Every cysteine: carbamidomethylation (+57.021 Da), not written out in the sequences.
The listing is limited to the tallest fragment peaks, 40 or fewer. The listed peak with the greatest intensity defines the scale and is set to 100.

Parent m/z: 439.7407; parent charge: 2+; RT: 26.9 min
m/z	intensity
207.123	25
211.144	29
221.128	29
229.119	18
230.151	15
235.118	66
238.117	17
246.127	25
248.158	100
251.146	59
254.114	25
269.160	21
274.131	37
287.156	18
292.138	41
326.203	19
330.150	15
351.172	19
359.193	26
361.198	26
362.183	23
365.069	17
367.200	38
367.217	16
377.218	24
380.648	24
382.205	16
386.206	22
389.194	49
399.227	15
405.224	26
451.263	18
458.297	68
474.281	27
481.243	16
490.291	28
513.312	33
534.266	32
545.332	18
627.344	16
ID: PGPHLETK
Est. probability: 0.35
Neutral mass: 877.467 Da
Peak annotations:
230.151 y2-H2O
248.158 y2
292.138 int GPH
359.193 y3-H2O
361.198 a4
382.205 y7-H2O^2
389.194 b4
405.224 int GPHL
481.243 int HLET
490.291 y4
627.344 y5

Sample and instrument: The sample was obtained from Arabidopsis thaliana. Recorded for this sample: extract: IgG bead affinity purification, in-gel tryptic digest. Digestion was done with trypsin. The peptides were measured on maXis.